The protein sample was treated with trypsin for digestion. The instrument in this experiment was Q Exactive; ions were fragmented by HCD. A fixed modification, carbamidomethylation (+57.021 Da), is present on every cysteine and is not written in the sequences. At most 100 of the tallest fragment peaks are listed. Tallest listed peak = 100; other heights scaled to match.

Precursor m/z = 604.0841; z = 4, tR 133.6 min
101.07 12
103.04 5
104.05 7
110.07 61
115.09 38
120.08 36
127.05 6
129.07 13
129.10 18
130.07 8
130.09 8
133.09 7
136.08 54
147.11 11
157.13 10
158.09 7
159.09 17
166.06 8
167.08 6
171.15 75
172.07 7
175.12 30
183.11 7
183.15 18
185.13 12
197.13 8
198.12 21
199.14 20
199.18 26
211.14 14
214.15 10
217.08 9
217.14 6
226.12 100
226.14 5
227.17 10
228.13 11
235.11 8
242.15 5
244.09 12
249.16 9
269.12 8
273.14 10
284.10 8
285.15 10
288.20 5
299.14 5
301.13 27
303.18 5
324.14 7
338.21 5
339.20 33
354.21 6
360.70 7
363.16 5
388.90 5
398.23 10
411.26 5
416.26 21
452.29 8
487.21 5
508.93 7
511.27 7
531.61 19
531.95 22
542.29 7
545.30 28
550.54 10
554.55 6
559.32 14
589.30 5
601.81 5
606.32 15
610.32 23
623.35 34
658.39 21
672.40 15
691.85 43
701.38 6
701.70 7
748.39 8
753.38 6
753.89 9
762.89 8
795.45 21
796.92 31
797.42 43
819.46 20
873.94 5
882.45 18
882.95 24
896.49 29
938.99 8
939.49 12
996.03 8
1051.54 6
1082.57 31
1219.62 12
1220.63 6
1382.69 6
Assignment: VVPQLLGNPLYHWTHLELQR, probability 99%
PTMs: none
Formula: C113H173N31O28
Calculated mass: 2412.3066 Da
Mass error: +0.3 ppm
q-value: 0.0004
Precursor neutral mass: 2412.307 Da
Residues whose order the peaks leave open: P3-L5, G7-N8
Peak identities: a_2 at 171.15, imm. H at 110.07, imm. Y at 136.08, y_10++ at 691.85, y_12++ M+1 at 797.42, PQLLGN internal at 623.35, PQL internal at 339.20, y_8 at 1082.57, y_12++ at 796.92, y_1 at 175.12, y_7 at 896.49, y_4 at 545.30, y_14++ M+1 at 882.95, y_9++ at 610.32, y_12+++ M+1 at 531.95, y_3 at 416.26, y_5 at 658.39, y_6 at 795.45, b_2 at 199.14, y_12+++ at 531.61, y_14++ at 882.45, imm. W at 159.09, y_9 at 1219.62, y_15++ M+1 at 939.49, imm. Q at 101.07, LGN internal at 285.15, y_6++ at 398.23, PQLL internal at 452.29, y_15++ at 938.99, y_11++ at 748.39, GNP internal at 269.12, y_1-NH3 at 158.09, PLYH internal at 511.27, y_18++++ at 554.55, y_10 at 1382.69, y_14-NH3++ at 873.94, y_2 at 303.18, YHW internal at 487.21, y_9-NH3++ at 601.81